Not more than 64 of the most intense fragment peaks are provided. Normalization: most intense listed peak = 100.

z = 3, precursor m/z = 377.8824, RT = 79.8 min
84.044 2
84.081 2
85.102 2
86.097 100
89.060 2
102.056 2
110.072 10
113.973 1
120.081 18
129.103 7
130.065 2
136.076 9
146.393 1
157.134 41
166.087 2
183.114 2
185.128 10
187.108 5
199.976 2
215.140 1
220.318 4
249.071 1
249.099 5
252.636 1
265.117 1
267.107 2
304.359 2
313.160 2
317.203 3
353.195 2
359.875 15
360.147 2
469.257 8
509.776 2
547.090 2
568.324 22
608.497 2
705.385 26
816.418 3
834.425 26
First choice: LAIEHVRFF - 99%
Monoisotopic mass: 1130.6237 Da | Mass error: +1.5 ppm | Bond coverage: 7 of 8 | Source protein: SHC SH2 domain-binding protein 1 (SHCBP1, Q8NEM2) | Protein's organism: Homo sapiens | Residues the ladder does not order: R7-F8
Ions assigned: {"y1+": 166.087, "y3+": 469.257, "y4+": 568.324, "y5+": 705.385, "y5++": 353.195, "y6+": 834.425, "y8++": 509.776, "b2+": 185.128, "y6-H2O+": 816.418, "a2+": 157.134, "int EH-H2O": 249.099, "int EH": 267.107, "immonium E-H2O": 84.044, "immonium L/I": 86.097, "immonium E": 102.056, "immonium H": 110.072, "immonium F": 120.081}

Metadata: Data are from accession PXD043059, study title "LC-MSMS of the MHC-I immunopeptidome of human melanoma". Material from Homo sapiens was analysed. Experimental condition: extract: MHC class I immunoprecipitated peptides. These peptides were analyzed without prior protease digestion. These spectra were measured on orbitrap.